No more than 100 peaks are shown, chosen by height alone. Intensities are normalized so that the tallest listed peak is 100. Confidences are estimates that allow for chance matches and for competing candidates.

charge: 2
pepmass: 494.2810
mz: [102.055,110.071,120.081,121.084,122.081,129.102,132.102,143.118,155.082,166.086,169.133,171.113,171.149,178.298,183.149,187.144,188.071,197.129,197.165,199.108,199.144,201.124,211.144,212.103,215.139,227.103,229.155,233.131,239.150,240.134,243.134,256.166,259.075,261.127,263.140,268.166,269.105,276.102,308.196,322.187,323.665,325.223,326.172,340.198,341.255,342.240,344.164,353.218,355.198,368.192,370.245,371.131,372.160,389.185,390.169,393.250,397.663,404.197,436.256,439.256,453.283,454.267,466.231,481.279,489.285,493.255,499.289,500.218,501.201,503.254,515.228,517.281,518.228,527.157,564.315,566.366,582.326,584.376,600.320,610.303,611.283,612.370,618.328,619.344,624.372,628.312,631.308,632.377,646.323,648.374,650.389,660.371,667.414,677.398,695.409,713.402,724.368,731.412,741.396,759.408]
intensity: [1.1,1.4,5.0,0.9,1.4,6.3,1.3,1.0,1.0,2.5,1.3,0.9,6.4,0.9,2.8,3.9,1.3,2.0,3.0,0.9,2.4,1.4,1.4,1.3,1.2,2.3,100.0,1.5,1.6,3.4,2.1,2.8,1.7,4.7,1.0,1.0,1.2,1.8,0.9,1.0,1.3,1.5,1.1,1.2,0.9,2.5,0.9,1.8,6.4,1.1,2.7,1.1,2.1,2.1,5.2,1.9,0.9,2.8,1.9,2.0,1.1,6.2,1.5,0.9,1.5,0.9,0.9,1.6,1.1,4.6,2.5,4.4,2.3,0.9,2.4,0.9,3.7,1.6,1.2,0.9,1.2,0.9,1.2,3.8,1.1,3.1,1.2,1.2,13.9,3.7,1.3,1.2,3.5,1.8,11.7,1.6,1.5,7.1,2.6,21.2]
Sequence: KQM(ox)LELPL
P(correct): 99%
Modified residues: oxidation on M3 | Mass error: +0.4 ppm | Bond coverage: 5 of 7 | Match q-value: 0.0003 | Species: Caenorhabditis elegans
Peak labels: y1 132.102, y2 229.155, y3 342.240, b3 404.197, b4 517.281, b5 646.323, b5^2+ 323.665, b6 759.408, y2-18 211.144, b2-18 239.150, b2-17 240.134, b3-64 340.198, b4-64 453.283, b5-64 582.326, b5-18 628.312, b6-64 695.409, b6-18 741.396, a4 489.285, a5 618.328, a6 731.412, internal-LE-28 215.139, internal-M(ox)L-28 233.131, internal-LE 243.134, internal-M(ox)L 261.127, internal-QM(ox) 276.102, internal-M(ox)LE-18 372.160, internal-QM(ox)L 389.185, internal-M(ox)LE 390.169, internal-M(ox)LEL 503.254, internal-QM(ox)LE 518.228, immonium E 102.055

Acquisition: This one is from Caenorhabditis elegans. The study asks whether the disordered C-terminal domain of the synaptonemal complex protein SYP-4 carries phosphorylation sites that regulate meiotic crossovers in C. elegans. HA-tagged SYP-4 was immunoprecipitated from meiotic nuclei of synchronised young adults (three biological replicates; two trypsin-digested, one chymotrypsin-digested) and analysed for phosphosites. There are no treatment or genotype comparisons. Meiotic nuclei isolated from young adults; anti-HA immunoprecipitation of SYP-4::HA, SDS-PAGE, in-gel trypsin or chymotrypsin digestion; nanoLC C18 (HSS T3) coupled to Orbitrap Fusion Lumos, positive mode, data-dependent MS/MS; Mascot search with phospho (STY). Sample details: strain: syp-4::ha(ie29); gfp::cosa-1(meIs8); genotype: HA-tagged SYP-4, GFP-tagged COSA-1; material: meiotic nuclei from germline; time: young adult (48 hours after L1); medium: peptone-enriched nematode growth medium with E. coli OP50; treatment: bait: anti-HA antibody (SYP-4::HA); extract: anti-HA immunoprecipitation, in-gel digestion. Cleaved with chymotrypsin.